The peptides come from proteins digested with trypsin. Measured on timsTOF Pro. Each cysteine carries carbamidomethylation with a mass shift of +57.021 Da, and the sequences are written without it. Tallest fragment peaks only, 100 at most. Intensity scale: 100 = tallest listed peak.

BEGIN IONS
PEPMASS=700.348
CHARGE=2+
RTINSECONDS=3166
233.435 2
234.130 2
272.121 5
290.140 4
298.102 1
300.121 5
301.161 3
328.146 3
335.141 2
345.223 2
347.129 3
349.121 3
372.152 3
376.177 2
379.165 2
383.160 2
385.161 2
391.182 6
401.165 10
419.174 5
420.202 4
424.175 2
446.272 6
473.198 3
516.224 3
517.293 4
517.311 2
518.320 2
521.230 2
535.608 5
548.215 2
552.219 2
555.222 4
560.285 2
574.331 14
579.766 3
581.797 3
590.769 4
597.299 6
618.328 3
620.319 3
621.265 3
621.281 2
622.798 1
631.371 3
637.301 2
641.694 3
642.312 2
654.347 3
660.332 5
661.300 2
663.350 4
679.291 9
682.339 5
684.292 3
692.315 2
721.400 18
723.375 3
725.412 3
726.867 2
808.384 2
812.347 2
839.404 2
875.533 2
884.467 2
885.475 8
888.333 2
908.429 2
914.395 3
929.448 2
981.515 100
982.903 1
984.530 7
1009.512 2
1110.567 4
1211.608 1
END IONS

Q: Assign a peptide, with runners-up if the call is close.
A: TSTEPYFGATIGR
Probability: 99%
Also possible: none

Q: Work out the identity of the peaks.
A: 272.121 [b3-H2O], 290.140 [b3], 345.223 [y3], 391.182 [a4], 401.165 [b4-H2O], 419.174 [b4], 446.272 [y4], 516.224 [b5], 517.311 [y5], 574.331 [y6], 597.299 [y11-H2O++], 637.301 [PYFGAT internal], 679.291 [b6], 721.400 [y7], 884.467 [y8], 981.515 [y9], 1110.567 [y10], 1211.608 [y11]

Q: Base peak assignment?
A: The signal at m/z 981.515 corresponds to y9, namely the last 9 residues (PYFGATIGR), charge 1+.

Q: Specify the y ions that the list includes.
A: y3, y4, y5, y6, y7, y8, y9, y10 and y11.

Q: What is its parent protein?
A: Aldose 1-epimerase (Fjoh_2026, A5FIB7), residues 106 to 118.

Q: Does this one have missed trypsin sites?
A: No missed cleavages.